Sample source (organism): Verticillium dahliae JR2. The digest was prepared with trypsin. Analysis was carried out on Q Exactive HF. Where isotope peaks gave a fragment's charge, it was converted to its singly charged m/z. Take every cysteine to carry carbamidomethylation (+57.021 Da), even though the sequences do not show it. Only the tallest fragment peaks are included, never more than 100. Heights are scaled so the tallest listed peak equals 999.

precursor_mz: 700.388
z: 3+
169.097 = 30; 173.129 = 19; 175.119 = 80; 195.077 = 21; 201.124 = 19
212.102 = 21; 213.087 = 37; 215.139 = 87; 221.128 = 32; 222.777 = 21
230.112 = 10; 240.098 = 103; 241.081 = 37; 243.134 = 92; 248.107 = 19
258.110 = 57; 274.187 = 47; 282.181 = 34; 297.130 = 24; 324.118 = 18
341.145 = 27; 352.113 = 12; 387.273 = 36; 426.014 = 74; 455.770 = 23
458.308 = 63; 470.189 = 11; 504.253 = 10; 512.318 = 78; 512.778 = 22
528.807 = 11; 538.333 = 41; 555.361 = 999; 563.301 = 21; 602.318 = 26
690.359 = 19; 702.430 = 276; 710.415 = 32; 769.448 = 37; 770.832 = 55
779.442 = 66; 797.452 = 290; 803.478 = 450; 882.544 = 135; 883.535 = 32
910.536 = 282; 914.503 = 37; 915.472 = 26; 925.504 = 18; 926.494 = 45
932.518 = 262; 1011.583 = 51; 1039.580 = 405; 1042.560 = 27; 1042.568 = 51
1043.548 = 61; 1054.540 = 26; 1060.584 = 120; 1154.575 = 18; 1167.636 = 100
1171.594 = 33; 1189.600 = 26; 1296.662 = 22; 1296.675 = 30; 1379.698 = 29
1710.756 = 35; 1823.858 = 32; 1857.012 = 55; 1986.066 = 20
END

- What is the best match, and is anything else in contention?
  #1 IELRPTSIEQETFPAIVR (prob. 99%)

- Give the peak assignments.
  175.119: y1, 274.187: y2, 387.273: y3, 458.308: y4, 555.361: y5, 702.430: y6, 803.478: y7, 932.518: y8, 1060.584: y9, 1857.012: y16, 1986.066: y17, 243.134: b2, 512.318: b4, 710.415: b6, 797.452: b7, 910.536: b8, 455.770: b8 2+, 1039.580: b9, 1167.636: b10, 1296.675: b11, 538.333: y5-NH3, 914.503: y8-H2O, 1042.568: y9-H2O, 1043.548: y9-NH3, 779.442: b7-H2O, 690.359: b12-H2O 2+, 215.139: a2, 882.544: a8, 1011.583: a9, 169.097: internal PA, 173.129: internal SI-CO, 201.124: internal SI, 230.112: internal EQ-CO, 240.098: internal EQ-H2O, 258.110: internal EQ, 282.181: internal PAI

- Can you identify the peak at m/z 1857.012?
  The ion y16 accounts for m/z 1857.012: the last 16 residues (LRPTSIEQETFPAIVR), charge 1+.

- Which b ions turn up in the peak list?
  b2, b4, b6, b7, b8, b9, b10 and b11.

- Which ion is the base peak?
  Peak m/z 555.361 -> y5: the last 5 residues (PAIVR), charge 1+.

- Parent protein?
  Mannose-1-phosphate guanyltransferase (BJF96_g2840, A0A2J8D1J9), residues 187 to 204.